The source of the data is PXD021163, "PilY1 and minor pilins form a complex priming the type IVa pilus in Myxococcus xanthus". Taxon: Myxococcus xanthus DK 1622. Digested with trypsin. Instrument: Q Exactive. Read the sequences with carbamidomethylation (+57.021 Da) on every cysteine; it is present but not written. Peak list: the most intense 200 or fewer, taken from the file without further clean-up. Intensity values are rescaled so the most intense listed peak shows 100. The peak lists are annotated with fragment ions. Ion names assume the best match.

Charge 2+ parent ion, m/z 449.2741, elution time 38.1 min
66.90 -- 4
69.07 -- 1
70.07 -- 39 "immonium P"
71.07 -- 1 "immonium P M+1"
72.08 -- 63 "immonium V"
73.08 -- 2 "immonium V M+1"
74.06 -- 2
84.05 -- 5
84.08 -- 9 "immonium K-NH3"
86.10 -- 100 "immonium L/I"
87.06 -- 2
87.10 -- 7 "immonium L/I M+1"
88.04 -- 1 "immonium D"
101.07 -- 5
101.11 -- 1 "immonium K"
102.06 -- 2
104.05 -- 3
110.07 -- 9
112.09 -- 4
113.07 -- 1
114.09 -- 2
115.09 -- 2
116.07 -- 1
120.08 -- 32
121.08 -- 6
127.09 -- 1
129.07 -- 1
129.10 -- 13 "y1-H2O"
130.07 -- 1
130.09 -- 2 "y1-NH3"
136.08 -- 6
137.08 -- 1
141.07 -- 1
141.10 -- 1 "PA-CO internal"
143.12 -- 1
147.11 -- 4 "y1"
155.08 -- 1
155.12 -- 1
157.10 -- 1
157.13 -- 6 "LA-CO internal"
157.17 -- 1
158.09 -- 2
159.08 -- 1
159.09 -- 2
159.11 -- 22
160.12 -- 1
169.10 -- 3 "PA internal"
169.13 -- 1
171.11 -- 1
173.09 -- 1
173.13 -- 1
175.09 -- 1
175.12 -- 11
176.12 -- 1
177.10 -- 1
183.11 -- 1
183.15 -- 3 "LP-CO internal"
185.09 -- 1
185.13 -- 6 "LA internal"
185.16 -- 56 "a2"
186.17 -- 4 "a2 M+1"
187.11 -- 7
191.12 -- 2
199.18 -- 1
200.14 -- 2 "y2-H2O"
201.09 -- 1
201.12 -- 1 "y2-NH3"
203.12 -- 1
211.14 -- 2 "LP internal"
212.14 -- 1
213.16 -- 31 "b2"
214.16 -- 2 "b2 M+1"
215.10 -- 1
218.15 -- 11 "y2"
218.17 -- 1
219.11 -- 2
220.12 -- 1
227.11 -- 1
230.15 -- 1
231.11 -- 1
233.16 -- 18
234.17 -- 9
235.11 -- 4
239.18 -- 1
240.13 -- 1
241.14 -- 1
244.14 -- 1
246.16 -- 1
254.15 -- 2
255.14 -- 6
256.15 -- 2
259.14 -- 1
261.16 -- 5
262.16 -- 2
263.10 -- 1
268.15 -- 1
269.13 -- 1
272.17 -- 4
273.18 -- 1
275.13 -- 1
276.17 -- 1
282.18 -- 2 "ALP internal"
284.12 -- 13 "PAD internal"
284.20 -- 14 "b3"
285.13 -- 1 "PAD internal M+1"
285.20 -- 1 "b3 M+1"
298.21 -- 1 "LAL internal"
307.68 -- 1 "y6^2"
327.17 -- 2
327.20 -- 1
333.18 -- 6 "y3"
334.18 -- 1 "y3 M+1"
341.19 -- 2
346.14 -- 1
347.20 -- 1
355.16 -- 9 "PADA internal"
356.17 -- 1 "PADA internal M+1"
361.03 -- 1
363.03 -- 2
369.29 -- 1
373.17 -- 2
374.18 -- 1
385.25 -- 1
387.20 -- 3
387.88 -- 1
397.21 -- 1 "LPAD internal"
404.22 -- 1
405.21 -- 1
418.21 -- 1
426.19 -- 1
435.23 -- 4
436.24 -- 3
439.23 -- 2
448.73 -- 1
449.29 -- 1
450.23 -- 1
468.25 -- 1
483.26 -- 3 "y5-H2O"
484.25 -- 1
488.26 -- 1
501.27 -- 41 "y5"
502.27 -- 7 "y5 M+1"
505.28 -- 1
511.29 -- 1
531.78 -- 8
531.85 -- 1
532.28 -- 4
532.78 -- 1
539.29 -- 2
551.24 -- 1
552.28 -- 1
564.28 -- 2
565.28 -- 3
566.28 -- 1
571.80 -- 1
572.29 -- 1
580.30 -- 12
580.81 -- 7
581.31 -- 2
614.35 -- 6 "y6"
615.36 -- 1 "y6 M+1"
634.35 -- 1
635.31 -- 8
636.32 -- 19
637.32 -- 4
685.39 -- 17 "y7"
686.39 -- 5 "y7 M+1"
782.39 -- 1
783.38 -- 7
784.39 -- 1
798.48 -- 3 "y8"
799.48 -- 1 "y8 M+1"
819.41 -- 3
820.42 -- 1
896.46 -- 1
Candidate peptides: {"VLALPADAK": "99%"}
PTMs: none
Molecular formula: C41H72N10O12
Calculated monoisotopic mass: 896.5331 Da
Error: +0.6 ppm
Share of listed intensity explained: 60%
Protein: General secretion pathway protein L (MXAN_2504, Q1D9F0)
Residues: 313-321
Protein's organism: Myxococcus xanthus
Neutral mass: 896.534 Da